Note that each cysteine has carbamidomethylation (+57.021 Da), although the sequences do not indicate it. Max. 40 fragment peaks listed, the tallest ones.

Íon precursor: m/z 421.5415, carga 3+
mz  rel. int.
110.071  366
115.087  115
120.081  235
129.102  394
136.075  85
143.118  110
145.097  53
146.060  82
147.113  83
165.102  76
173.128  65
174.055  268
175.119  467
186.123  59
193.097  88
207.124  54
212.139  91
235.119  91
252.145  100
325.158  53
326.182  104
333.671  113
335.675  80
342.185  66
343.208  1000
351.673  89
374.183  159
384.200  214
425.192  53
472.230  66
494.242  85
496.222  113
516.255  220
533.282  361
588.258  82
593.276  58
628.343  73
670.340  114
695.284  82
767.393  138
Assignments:
- immonium H, 110.071
- immonium Y, 136.075
- y1, 175.119
- int KG, 186.123
- int PH-CO, 207.124
- b2-CH4SO, 212.139
- int PH, 235.119
- y3-NH3, 326.182
- y5 2+, 335.675
- y3, 343.208
- y6 2+, 384.200
- int PHW(kyn), 425.192
- y8 2+, 494.242
- b4, 496.222
- y4-NH3, 516.255
- y4, 533.282
- int YPHW(kyn), 588.258
- b5, 593.276
- y5, 670.340
- y6, 767.393
Rank 1: M(ox)KGYPHW(kyn)PAR
Conf.: 0.90
Mass error: +0.0 ppm; Intensity explained: 62%; Backbone bonds with an ion: 6 of 9; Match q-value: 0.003; Measured neutral mass: 1261.603 Da; Residues whose order the peaks leave open: M1-K2, G3-Y4, P8-A9

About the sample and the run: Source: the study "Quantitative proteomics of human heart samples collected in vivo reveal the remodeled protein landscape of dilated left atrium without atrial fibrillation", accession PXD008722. The sample was obtained from Homo sapiens. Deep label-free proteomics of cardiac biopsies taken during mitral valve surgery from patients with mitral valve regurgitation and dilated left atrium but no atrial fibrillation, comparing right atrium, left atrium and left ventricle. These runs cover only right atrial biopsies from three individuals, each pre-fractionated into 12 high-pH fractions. Experimental condition: material: right atrium biopsy; clinical group: mitral valve regurgitation; fraction: 4. Digested with trypsin. Tandem mass spectra were obtained on Q Exactive by means of HCD fragmentation.